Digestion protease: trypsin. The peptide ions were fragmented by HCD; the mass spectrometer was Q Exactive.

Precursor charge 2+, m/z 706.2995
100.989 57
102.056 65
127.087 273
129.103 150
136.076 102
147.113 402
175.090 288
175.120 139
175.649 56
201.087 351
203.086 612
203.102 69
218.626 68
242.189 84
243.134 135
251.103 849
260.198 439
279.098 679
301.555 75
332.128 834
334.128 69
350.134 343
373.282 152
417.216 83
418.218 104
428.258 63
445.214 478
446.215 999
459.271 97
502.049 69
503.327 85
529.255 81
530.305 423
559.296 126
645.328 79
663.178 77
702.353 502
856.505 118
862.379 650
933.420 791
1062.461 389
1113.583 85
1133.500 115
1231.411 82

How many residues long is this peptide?
14 residues.

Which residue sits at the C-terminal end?
Arginine, symbol R.

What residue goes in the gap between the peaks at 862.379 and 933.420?
Observed 71.041, residue mass 71.037, matched to alanine (A).

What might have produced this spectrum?
DYAEAC(+57.02)GDAAAAAR - confident

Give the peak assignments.
175.120 is y1, 459.271 is y5, 530.305 is y6, 645.328 is y7, 702.353 is y8, 862.379 is y9, 933.420 is y10, 1062.461 is y11, 1133.500 is y12, 279.098 is b2, 350.134 is b3, 332.128 is b3-H2O, 251.103 is a2, 201.087 is int AE, 102.056 is imm. E, 136.076 is imm. Y

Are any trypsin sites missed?
Zero.